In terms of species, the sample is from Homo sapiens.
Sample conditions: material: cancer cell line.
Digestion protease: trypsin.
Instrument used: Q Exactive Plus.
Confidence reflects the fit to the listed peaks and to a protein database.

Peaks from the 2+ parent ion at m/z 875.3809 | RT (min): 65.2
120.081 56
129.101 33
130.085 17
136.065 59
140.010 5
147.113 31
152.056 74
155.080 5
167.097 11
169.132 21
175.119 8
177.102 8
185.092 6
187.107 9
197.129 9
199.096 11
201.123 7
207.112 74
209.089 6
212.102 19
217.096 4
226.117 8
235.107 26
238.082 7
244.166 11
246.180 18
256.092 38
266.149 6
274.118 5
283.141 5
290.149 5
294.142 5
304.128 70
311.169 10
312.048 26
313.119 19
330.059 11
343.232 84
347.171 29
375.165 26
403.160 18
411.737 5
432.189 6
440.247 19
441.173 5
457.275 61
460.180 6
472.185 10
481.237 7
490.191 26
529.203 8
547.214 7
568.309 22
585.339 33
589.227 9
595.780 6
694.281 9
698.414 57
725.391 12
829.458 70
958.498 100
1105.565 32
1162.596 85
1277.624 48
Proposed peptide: SFS(ph)ADGFEMLQNPVK (very likely, 95%)
PTMs: phosphorylation on S3
Explained intensity: 69%
From protein: Retroelement silencing factor 1 (RESF1, Q9HCM1)
Species: Homo sapiens
Fragment matches: 147.11 (y1 +K), 246.18 (y2 +V), 343.23 (y3 +P), 457.28 (y4 +N), 585.34 (y5 +Q), 698.41 (y6 +L), 829.46 (y7 +M), 958.50 (y8 +E), 1105.57 (y9 +F), 1162.60 (y10 +G), 1277.62 (y11 +D), 235.11 (b2 +SF), 129.10 (y1-H2O), 130.09 (y1-NH3), 440.25 (y4-NH3), 568.31 (y5-NH3), 217.10 (b2-H2O), 304.13 (b3-H3PO4), 375.17 (b4-H3PO4), 490.19 (b5-H3PO4), 547.21 (b6-H3PO4), 694.28 (b7-H3PO4), 207.11 (a2), 169.13 (internal PV-CO), 197.13 (internal PV), 212.10 (internal NP), 311.17 (internal NPV), 120.08 (imm(F))